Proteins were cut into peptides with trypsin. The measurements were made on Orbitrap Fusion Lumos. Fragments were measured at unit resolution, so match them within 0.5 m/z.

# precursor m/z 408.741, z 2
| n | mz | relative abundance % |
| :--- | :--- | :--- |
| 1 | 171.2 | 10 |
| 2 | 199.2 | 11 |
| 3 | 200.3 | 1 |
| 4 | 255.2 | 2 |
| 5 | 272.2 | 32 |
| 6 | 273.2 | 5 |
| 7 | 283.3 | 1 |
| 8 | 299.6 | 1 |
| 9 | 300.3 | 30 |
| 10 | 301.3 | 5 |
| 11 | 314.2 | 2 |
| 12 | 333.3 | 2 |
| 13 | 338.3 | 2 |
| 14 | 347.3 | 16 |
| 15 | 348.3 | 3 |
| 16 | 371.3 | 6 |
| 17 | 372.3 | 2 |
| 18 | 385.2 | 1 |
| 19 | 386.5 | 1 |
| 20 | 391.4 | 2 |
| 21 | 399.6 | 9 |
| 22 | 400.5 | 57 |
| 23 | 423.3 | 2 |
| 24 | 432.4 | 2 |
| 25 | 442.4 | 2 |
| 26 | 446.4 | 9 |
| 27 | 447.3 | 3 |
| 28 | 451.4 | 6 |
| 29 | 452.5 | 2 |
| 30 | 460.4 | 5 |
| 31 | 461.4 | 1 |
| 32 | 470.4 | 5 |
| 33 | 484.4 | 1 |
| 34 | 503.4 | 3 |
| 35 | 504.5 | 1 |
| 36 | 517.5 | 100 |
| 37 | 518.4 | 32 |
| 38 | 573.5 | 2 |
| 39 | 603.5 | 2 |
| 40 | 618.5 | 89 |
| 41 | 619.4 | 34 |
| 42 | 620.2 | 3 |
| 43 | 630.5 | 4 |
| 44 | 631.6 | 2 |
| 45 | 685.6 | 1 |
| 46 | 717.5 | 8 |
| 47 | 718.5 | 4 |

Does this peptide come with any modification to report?
No, nothing to report.

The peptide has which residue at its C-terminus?
Arginine, i.e. R.

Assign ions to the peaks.
m/z 347.3: y3 +ATR
m/z 446.4: y4 +V
m/z 517.5: y5 +A
m/z 630.5: y6 +I
m/z 300.3: b2 +WI
m/z 371.3: b3 +A
m/z 470.4: b4 +V
m/z 272.2: a2
m/z 399.6: prec-H2O^2
m/z 372.3: b3 iso1
m/z 447.3: y4 iso1
m/z 518.4: y5 iso1
m/z 631.6: y6 iso1

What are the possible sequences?
  WIAVATR, probability 0.95

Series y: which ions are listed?
y3, y4, y5 and y6.

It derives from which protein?
Dipeptidylpeptidase IV N-terminal domain-containing protein (SELMODRAFT_187603, D8TDW7), residues 343 to 349 (shared; other genes: 1).

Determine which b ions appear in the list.
b2, b3 and b4.